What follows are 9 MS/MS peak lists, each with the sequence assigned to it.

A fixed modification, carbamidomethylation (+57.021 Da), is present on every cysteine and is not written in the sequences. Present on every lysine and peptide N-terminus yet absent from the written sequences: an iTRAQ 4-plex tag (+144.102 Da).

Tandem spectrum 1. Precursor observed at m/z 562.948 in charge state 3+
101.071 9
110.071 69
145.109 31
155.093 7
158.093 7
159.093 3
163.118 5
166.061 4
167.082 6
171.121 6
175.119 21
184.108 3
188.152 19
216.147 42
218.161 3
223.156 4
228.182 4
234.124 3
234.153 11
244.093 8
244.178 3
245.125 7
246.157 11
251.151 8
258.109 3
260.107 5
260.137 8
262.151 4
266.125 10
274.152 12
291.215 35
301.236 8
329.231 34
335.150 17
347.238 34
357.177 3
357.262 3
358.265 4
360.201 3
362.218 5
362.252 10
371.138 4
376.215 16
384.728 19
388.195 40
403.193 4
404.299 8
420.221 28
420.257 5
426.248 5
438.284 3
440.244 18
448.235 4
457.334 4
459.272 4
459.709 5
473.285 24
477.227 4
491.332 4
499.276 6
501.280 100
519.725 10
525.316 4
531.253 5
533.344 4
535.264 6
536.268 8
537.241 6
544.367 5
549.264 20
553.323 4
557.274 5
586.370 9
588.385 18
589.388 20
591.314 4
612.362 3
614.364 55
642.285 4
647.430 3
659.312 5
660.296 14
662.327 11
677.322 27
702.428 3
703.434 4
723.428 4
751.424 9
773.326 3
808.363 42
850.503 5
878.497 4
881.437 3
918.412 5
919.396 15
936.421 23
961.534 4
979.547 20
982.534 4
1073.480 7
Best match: DQLIHQMQEGTSR
Match confidence: secure, 99%
Other possibilities: none in contention
Ion assignments: 175.119 y1, 262.151 y2, 420.221 y4, 549.264 y5, 677.322 y6, 808.363 y7, 936.421 y8, 1073.480 y9, 537.241 y9(2+), 260.137 b1, 388.195 b2, 501.280 b3, 614.364 b4, 751.424 b5, 376.215 b5(2+), 440.244 b6(2+), 158.093 y1-NH3, 245.125 y2-NH3, 403.193 y4-NH3, 531.253 y5-H2O, 659.312 y6-H2O, 660.296 y6-NH3, 918.412 y8-H2O, 919.396 y8-NH3, 459.709 y8-H2O(2+), 360.201 a2, 473.285 a3, 586.370 a4, 723.428 a5, 557.274 precursor-NH3(3+), 223.156 int IH-CO, 251.151 int IH, 258.109 int QE, 260.107 int QM, 266.125 int HQ, 101.071 imm Q, 110.071 imm H, 145.109 tag ion

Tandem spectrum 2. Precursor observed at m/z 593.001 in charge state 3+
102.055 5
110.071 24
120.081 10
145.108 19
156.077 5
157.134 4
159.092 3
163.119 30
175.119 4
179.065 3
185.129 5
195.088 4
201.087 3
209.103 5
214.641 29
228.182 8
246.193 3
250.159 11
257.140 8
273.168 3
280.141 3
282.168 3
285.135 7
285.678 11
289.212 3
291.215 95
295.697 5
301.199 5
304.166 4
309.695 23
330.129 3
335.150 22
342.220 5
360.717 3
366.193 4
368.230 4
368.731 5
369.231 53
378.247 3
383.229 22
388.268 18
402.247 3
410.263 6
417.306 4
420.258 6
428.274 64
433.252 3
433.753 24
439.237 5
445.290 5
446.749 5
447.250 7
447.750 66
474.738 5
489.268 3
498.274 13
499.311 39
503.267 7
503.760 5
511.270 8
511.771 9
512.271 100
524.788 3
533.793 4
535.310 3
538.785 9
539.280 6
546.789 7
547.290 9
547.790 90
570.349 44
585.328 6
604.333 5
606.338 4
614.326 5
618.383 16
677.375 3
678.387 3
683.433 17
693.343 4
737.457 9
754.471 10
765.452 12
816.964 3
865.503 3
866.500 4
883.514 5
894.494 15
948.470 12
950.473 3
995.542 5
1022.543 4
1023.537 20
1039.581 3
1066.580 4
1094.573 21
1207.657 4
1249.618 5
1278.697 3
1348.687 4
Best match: KSNFEEALAAHK
Match confidence: secure, 99%
Other possibilities: none in contention
Ion assignments: 291.215 y1, 428.274 y2, 214.641 y2(2+), 499.311 y3, 250.159 y3(2+), 570.349 y4, 285.678 y4(2+), 683.433 y5, 342.220 y5(2+), 754.471 y6, 883.514 y7, 417.306 b1, 618.383 b3, 309.695 b3(2+), 765.452 b4, 383.229 b4(2+), 894.494 b5, 447.750 b5(2+), 1023.537 b6, 512.271 b6(2+), 1094.573 b7, 547.790 b7(2+), 1207.657 b8, 604.333 b8(2+), 1278.697 b9, 410.263 y2-H2O, 865.503 y7-H2O, 433.252 y7-H2O(2+), 439.237 b5-NH3(2+), 503.267 b6-H2O(2+), 503.760 b6-NH3(2+), 538.785 b7-H2O(2+), 539.280 b7-NH3(2+), 737.457 a4, 866.500 a5, 995.542 a6, 1066.580 a7, 157.134 int AL-CO, 185.129 int AL, 201.087 int EA, 209.103 int AH, 280.141 int AAH, 330.129 int EEA, 102.055 imm E, 110.071 imm H, 120.081 imm F, 145.108 tag ion

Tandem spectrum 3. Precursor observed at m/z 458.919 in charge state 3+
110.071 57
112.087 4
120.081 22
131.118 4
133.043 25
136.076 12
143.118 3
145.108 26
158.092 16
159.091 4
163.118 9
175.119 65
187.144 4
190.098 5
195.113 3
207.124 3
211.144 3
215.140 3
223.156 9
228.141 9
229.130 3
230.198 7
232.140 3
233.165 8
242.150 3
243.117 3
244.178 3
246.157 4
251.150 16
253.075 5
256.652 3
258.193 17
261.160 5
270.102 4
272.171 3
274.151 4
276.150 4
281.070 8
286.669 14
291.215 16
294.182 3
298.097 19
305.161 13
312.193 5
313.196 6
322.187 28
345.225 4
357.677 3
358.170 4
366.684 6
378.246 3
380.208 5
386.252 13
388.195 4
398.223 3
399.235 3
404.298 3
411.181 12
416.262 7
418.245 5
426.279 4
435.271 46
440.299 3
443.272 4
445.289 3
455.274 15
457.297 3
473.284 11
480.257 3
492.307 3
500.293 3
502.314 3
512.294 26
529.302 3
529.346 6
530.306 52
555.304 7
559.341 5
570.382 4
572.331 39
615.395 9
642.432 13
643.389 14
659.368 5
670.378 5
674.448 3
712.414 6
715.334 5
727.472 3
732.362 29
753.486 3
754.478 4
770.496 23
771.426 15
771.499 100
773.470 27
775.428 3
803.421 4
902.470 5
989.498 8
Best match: LQSGICHLFR
Match confidence: secure, 99%
Other possibilities: none in contention
Ion assignments: 175.119 y1, 322.187 y2, 435.271 y3, 572.331 y4, 286.669 y4(2+), 732.362 y5, 366.684 y5(2+), 902.470 y7, 989.498 y8, 258.193 b1, 386.252 b2, 473.284 b3, 530.306 b4, 643.389 b5, 803.421 b6, 158.092 y1-NH3, 305.161 y2-NH3, 418.245 y3-NH3, 555.304 y4-NH3, 715.334 y5-NH3, 358.170 y5-NH3(2+), 455.274 b3-H2O, 512.294 b4-H2O, 230.198 a1, 445.289 a3, 502.314 a4, 615.395 a5, 775.428 a6, 223.156 int HL-CO, 233.165 int LF-CO, 251.150 int HL, 261.160 int LF, 270.102 int CH-CO, 298.097 int CH, 411.181 int ICH, 110.071 imm H, 112.087 imm R-NH3, 120.081 imm F, 133.043 imm C(cam), 145.108 tag ion

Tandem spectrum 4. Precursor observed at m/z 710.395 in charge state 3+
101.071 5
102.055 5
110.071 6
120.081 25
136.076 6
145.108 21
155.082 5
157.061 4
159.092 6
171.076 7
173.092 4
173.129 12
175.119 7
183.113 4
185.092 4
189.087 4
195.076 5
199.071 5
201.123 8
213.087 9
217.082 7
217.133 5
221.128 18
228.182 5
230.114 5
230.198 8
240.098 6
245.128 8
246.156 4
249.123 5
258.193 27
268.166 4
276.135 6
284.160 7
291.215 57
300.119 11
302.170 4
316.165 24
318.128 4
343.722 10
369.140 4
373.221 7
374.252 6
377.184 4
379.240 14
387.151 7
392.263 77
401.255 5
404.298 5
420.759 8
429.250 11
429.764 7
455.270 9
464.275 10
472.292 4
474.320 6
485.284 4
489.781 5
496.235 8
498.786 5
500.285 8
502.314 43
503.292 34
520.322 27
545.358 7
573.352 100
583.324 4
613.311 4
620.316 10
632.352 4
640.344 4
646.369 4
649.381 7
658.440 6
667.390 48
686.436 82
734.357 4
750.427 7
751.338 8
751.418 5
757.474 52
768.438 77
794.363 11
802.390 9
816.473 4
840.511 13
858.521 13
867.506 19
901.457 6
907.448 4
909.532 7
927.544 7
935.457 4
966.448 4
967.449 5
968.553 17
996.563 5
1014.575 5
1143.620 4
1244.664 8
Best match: LPFALATSSETVTFQTK
Match confidence: secure, 99%
Other possibilities: none in contention
Ion assignments: 291.215 y1, 392.263 y2, 520.322 y3, 667.390 y4, 768.438 y5, 867.506 y6, 968.553 y7, 258.193 b1, 502.314 b3, 573.352 b4, 686.436 b5, 757.474 b6, 858.521 b7, 374.252 y2-H2O, 503.292 y3-NH3, 649.381 y4-H2O, 750.427 y5-H2O, 751.418 y5-NH3, 840.511 b7-H2O, 927.544 b8-H2O, 1014.575 b9-H2O, 1143.620 b10-H2O, 1244.664 b11-H2O, 230.198 a1, 474.320 a3, 545.358 a4, 658.440 a5, 155.082 int AT-H2O, 171.076 int TS-H2O, 173.092 int AT, 173.129 int TV-CO, 183.113 int TV-H2O, 189.087 int TS, 199.071 int SE-H2O, 201.123 int TV, 217.082 int SE, 217.133 int PF-CO, 221.128 int TF-CO, 230.114 int QT, 245.128 int PF, 249.123 int TF, 276.135 int FQ, 284.160 int TVT-H2O, 300.119 int SET-H2O, 302.170 int TVT, 316.165 int PFA, 318.128 int SET, 377.184 int TFQ, 429.250 int PFAL, 500.285 int PFALA, 101.071 imm Q, 102.055 imm E, 120.081 imm F, 145.108 tag ion

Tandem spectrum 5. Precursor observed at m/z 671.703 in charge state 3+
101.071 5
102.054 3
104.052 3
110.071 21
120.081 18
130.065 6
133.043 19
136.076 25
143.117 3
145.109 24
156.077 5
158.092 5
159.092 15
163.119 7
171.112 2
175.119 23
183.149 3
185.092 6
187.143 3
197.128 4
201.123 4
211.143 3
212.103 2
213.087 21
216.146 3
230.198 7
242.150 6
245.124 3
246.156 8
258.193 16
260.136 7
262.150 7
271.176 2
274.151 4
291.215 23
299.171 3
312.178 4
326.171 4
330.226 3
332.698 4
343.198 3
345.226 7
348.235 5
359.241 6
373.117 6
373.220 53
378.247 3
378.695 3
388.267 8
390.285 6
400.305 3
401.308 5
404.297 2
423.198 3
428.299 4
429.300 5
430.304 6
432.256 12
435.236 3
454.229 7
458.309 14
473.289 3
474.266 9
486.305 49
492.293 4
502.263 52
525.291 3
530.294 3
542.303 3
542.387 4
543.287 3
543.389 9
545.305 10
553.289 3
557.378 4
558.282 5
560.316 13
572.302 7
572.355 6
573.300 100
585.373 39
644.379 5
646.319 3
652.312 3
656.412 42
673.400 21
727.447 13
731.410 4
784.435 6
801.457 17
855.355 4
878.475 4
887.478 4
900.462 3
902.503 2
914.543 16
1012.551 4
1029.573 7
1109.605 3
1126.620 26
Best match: DLLVAACPDLQLQGLSR
Match confidence: secure, 99%
Other possibilities: none in contention
Ion assignments: 175.119 y1, 262.150 y2, 432.256 y4, 560.316 y5, 673.400 y6, 801.457 y7, 914.543 y8, 1029.573 y9, 1126.620 y10, 260.136 b1, 373.220 b2, 486.305 b3, 585.373 b4, 656.412 b5, 727.447 b6, 887.478 b7, 158.092 y1-NH3, 245.124 y2-NH3, 542.303 y5-H2O, 543.287 y5-NH3, 784.435 y7-NH3, 1012.551 y9-NH3, 1109.605 y10-NH3, 345.226 a2, 458.309 a3, 557.378 a4, 242.150 int VAA, 299.171 int LQG, 326.171 int PDL, 373.117 int CPD, 454.229 int PDLQ, 101.071 imm Q, 133.043 imm C(cam), 145.109 tag ion

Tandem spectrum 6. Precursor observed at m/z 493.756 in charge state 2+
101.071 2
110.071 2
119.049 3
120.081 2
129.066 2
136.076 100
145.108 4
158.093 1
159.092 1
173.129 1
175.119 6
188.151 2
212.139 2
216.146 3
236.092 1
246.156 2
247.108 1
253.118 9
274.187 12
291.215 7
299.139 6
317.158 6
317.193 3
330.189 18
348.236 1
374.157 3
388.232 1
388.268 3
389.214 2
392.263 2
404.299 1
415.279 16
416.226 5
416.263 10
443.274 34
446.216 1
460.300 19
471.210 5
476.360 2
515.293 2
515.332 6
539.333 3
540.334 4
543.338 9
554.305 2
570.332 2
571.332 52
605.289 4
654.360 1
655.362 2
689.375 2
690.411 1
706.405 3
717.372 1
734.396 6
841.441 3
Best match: ANLQYYA
Match confidence: probable, 85%
Other possibilities: other, outside chance, 15%
Ion assignments: 253.118 y2, 216.146 b1, 330.189 b2, 443.274 b3, 571.332 b4, 734.396 b5, 554.305 b4-NH3, 717.372 b5-NH3, 188.151 a1, 415.279 a3, 543.338 a4, 706.405 a5, 101.071 imm Q, 136.076 imm Y, 145.108 tag ion

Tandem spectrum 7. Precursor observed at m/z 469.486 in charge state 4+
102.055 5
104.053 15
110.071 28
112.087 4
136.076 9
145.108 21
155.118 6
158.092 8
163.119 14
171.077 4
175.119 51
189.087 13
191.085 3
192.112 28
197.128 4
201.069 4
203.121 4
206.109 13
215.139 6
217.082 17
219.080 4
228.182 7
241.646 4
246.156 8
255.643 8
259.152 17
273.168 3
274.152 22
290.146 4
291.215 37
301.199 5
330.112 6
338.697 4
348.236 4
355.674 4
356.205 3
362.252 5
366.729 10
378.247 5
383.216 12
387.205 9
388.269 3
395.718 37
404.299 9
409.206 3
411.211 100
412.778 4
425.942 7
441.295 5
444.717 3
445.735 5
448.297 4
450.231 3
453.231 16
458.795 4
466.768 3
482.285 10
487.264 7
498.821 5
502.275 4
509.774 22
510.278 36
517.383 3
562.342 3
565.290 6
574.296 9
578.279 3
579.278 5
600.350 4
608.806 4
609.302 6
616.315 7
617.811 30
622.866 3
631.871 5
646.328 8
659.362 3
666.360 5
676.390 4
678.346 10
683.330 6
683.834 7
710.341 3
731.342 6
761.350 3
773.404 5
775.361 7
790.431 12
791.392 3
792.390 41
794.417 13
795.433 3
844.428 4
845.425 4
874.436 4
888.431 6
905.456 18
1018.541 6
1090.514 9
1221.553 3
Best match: EHVMSEIDNNKDR
Match confidence: secure, 99%
Other possibilities: none in contention
Ion assignments: 175.119 y1, 290.146 y2, 562.342 y3, 676.390 y4, 338.697 y4(2+), 790.431 y5, 395.718 y5(2+), 905.456 y6, 453.231 y6(2+), 1018.541 y7, 509.774 y7(2+), 574.296 y8(2+), 617.811 y9(2+), 683.330 y10(2+), 274.152 b1, 411.211 b2, 206.109 b2(2+), 510.278 b3, 255.643 b3(2+), 158.092 y1-NH3, 659.362 y4-NH3, 773.404 y5-NH3, 387.205 y5-NH3(2+), 888.431 y6-NH3, 444.717 y6-NH3(2+), 565.290 y8-H2O(2+), 608.806 y9-H2O(2+), 609.302 y9-NH3(2+), 792.390 y12-H2O(2+), 710.341 b5-H2O, 355.674 b5-H2O(2+), 246.156 a1, 383.216 a2, 482.285 a3, 189.087 int SE-CO, 191.085 int MS-CO, 201.069 int MS-H2O, 217.082 int SE, 219.080 int MS, 502.275 int NKD, 616.315 int DNNK, 102.055 imm E, 104.053 imm M, 110.071 imm H, 112.087 imm R-NH3, 145.108 tag ion, 683.834 y10(2+) 13C

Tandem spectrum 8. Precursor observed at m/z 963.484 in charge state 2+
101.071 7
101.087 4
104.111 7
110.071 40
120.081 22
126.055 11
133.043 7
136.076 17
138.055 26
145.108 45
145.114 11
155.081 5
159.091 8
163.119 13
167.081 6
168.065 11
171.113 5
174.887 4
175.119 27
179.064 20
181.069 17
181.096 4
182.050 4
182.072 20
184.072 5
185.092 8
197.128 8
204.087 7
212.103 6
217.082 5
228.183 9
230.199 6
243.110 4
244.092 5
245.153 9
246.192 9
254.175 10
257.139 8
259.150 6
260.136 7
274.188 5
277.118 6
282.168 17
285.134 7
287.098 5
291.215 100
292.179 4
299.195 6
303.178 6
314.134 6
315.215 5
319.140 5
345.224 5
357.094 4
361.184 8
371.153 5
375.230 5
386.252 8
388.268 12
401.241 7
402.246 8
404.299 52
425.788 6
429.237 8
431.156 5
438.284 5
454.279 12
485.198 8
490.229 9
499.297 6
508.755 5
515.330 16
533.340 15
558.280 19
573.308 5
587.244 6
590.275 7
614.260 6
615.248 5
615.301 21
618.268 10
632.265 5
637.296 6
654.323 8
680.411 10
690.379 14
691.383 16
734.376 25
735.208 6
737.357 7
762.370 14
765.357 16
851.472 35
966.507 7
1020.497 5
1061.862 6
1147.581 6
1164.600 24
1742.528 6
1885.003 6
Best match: HFEGFPTDGNFELK
Match confidence: secure, 99%
Other possibilities: none in contention
Ion assignments: 291.215 y1, 404.299 y2, 533.340 y3, 680.411 y4, 851.472 y6, 966.507 y7, 1164.600 y9, 282.168 b1, 429.237 b2, 558.280 b3, 615.301 b4, 762.370 b5, 274.188 y1-NH3, 515.330 y3-H2O, 1147.581 y9-NH3, 254.175 a1, 401.241 a2, 734.376 a5, 287.098 int DGN, 314.134 int PTD, 319.140 int GNF, 485.198 int PTDGN, 632.265 int PTDGNF, 110.071 imm H, 120.081 imm F, 145.108 tag ion

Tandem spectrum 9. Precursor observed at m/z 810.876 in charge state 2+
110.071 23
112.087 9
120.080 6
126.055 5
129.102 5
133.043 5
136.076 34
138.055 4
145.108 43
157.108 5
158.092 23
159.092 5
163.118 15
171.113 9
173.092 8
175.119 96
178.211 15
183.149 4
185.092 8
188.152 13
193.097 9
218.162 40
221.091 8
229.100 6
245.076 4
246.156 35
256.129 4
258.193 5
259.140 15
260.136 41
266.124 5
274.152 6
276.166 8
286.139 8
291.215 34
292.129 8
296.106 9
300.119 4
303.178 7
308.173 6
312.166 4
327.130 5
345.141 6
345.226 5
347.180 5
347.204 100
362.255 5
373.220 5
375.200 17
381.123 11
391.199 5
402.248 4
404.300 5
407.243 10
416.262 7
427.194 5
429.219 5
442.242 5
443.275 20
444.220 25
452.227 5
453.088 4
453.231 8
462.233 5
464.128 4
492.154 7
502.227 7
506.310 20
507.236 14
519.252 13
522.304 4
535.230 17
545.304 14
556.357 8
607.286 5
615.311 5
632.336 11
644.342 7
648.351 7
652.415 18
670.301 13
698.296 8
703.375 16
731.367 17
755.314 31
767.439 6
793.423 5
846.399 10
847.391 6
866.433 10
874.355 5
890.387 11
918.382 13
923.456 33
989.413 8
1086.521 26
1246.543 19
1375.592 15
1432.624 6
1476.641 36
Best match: TECYGYALGDATR
Match confidence: secure, 99%
Other possibilities: none in contention
Ion assignments: 175.119 y1, 276.166 y2, 347.204 y3, 462.233 y4, 519.252 y5, 632.336 y6, 703.375 y7, 866.433 y8, 923.456 y9, 1086.521 y10, 1246.543 y11, 1375.592 y12, 246.156 b1, 375.200 b2, 535.230 b3, 698.296 b4, 755.314 b5, 918.382 b6, 989.413 b7, 157.108 y1-H2O, 158.092 y1-NH3, 259.140 y2-NH3, 444.220 y4-H2O, 502.227 y5-NH3, 615.311 y6-NH3, 453.231 y9-H2O(2+), 218.162 a1, 507.236 a3, 670.301 a4, 890.387 a6, 171.113 int LG, 173.092 int AT, 193.097 int YG-CO, 221.091 int YG, 286.139 int LGD, 292.129 int GYA, 345.141 int GDAT, 381.123 int CYG, 112.087 imm R-NH3, 133.043 imm C(cam), 136.076 imm Y, 145.108 tag ion

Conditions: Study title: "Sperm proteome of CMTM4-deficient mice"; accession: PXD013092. Organism(s): Mus musculus. The protease here was trypsin. Recorded on Q Exactive.